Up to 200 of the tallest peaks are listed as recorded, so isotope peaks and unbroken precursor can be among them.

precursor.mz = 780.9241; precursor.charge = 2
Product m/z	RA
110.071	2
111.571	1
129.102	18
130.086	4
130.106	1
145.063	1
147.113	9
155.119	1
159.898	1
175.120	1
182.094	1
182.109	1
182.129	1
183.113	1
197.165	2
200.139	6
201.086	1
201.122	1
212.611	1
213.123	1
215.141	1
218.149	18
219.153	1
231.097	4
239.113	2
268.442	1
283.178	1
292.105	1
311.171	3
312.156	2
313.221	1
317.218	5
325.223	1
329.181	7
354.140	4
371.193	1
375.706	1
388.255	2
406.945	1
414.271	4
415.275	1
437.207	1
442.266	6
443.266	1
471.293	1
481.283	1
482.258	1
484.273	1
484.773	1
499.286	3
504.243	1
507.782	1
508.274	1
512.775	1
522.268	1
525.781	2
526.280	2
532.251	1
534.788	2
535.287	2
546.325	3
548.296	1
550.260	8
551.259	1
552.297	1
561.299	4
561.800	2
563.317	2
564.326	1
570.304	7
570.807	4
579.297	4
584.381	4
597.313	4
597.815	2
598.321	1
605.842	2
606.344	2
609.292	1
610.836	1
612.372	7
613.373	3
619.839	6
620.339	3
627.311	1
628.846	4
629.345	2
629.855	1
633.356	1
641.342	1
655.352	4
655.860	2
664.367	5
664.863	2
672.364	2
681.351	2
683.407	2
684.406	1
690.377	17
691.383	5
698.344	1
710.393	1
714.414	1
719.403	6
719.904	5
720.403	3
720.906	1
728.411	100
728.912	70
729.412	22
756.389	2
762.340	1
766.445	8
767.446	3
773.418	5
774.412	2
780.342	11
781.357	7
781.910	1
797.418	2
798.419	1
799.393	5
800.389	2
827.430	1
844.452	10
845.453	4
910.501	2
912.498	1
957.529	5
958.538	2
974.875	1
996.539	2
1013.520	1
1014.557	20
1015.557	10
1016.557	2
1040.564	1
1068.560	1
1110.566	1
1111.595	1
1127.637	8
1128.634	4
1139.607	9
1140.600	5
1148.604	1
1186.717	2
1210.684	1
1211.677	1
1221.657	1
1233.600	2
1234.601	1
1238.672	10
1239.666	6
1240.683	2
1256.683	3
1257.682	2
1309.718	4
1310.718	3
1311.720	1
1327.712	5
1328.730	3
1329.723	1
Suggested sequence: KAEIGIAM[Carbamidomethyl]GSGTAVAK
Posterior probability: 90%
Calculated monoisotopic mass: 1559.8341 Da; Mass error: -0.3 ppm; Bond coverage: 13 of 15
Peak identities: 129.102 -> y(1)-H2O | 130.086 -> y(1)-NH3 | 130.106 -> y(1)-H2O isotope | 147.113 -> y(1) | 182.129 -> b(2)-H2O | 200.139 -> b(2) | 201.122 -> y(2)-NH3 | 218.149 -> y(2) | 219.153 -> y(2) isotope | 311.171 -> b(3)-H2O | 312.156 -> b(3)-NH3 | 317.218 -> y(3) | 329.181 -> b(3) | 371.193 -> internal AEIG | 388.255 -> y(4) | 414.271 -> a(4) | 415.275 -> a(4) isotope | 442.266 -> b(4) | 443.266 -> b(4) isotope | 471.293 -> y(5)-H2O | 482.258 -> b(5)-NH3 | 499.286 -> b(5) | 546.325 -> y(6) | 612.372 -> b(6) | 613.373 -> b(6) isotope | 633.356 -> y(7) | 681.351 -> y(14) 2+ | 683.407 -> b(7) | 684.406 -> b(7) isotope | 690.377 -> y(8) | 691.383 -> y(8) isotope

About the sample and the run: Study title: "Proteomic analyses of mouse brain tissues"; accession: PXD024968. Taxonomy: Mus musculus. The peptides come from proteins digested with trypsin. The peptide ions were fragmented by HCD; the mass spectrometer was Q Exactive HF.